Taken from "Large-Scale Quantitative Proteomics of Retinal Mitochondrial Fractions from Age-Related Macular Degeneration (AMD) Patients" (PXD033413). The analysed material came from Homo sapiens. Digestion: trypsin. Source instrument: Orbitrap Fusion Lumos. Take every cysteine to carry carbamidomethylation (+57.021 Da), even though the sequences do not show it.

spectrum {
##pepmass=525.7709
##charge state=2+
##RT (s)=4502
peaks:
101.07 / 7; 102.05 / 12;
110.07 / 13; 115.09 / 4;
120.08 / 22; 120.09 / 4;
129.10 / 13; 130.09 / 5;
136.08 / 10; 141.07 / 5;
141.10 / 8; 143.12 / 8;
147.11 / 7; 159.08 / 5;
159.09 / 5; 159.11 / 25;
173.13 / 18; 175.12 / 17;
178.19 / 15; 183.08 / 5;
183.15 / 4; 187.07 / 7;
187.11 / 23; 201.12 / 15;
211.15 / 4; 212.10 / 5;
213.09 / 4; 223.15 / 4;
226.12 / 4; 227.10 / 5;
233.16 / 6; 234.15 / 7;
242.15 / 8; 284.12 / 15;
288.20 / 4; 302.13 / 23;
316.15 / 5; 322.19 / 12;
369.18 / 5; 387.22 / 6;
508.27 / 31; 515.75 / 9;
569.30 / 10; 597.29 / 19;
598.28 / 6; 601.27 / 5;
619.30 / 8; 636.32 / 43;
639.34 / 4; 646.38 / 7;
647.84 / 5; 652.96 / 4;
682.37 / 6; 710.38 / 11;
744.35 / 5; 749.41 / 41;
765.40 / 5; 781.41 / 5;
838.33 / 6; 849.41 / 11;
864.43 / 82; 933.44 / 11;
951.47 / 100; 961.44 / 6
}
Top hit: VSDIQWFR
Probability: 0.99
Modified residues: none | Chemical formula: C49H71N13O13 | Theoretical neutral mass: 1049.5294 Da | Precursor mass error: -2.1 ppm | Matched intensity: 57% | Measured neutral mass: 1049.527 Da | Residues the ladder does not order: none
Labelled peaks:
175.12,y1
322.19,y2
508.27,y3
636.32,y4
749.41,y5
864.43,y6
951.47,y7
187.11,b2
302.13,b3
619.30,y4-NH3
284.12,b3-H2O
159.11,a2
242.15,internal IQ
316.15,internal SDI
101.07,Q immonium
120.08,F immonium
159.09,W immonium